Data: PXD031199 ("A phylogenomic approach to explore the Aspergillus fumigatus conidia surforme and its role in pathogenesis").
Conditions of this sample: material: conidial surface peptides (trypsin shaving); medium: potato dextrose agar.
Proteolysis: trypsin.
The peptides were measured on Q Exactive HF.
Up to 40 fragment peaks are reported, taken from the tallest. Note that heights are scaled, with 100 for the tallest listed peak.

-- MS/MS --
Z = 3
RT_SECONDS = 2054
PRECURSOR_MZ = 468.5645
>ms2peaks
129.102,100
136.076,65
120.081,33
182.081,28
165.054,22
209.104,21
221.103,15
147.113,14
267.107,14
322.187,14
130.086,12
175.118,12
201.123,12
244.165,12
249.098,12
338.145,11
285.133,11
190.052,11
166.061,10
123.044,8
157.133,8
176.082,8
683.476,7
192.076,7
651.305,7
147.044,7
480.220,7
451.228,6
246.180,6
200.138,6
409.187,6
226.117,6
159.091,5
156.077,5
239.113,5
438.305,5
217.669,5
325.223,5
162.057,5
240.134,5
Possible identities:
1) IAHEAEKDLNTY | 0.70
Ions assigned:
y1: 182.081
b3: 322.187
b4: 451.228
b4++: 226.117
b6: 651.305
a2: 157.133
int AHE: 338.145
Imm-Y: 136.076